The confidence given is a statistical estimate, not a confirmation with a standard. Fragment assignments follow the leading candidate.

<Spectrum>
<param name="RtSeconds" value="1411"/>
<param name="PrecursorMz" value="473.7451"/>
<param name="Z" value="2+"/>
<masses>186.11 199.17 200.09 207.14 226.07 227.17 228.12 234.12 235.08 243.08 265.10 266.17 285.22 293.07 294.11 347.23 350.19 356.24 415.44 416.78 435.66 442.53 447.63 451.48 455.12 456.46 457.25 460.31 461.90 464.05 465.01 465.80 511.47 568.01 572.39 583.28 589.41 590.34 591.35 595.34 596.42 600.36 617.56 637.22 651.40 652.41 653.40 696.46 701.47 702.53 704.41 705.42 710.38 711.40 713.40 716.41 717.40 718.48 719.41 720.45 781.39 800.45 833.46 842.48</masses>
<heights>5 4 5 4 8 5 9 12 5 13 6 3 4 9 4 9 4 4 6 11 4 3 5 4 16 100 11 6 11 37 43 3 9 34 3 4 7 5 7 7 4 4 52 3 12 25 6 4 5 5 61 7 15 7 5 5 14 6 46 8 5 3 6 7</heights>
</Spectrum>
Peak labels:
ion	m/z
y2	234.12
y3	347.23
y4	460.31
y5	589.41
y6	704.41
y7²⁺	416.78
b2	243.08
b5	600.36
b6	713.40
b7	800.45
b2-NH3	226.07
b5-NH3	583.28
parent-H2O²⁺	465.01
y6 M+1	705.42
Ranked matches:
  NQDELISK (near certain)
PTMs: none
Molecular formula: C39H67N11O16
Theoretical neutral mass: 945.4767 Da
Intensity explained: 25%
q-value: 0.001
Protein match: 23S rRNA (Uracil1939-C5)-methyltransferase (SAMN02745229_00789, A0A1M5UYY7)
Protein positions: 242-249
Species: Butyrivibrio fibrisolvens
Order taken from the database: none

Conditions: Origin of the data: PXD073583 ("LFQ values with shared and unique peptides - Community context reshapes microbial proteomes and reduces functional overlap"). Sample conditions: medium: YCFA medium. Proteins were subjected to digestion with trypsin. Fragment ions were generated by CID. Expect fragment mass errors of up to 0.5 m/z.